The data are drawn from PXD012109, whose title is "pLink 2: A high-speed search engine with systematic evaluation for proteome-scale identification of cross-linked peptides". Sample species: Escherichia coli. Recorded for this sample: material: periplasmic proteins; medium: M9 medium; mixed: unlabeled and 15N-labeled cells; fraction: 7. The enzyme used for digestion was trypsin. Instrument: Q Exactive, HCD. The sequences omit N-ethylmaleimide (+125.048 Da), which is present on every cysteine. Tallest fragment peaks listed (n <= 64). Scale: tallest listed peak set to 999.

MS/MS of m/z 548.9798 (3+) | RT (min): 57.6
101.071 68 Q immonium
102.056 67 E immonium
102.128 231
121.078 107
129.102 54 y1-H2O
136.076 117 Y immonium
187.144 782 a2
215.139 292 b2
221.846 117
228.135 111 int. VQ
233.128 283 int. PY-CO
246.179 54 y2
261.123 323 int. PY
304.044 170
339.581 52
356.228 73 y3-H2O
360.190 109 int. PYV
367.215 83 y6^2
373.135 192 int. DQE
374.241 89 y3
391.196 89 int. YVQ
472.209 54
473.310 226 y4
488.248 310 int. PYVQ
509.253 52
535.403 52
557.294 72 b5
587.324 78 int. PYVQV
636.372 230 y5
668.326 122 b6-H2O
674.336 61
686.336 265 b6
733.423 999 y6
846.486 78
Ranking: {"TIVDQELLPYVQVK": "very strong, 99%"}
Modifications: none
Calculated mass: 1643.9134 Da
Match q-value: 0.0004
Taxon: Escherichia coli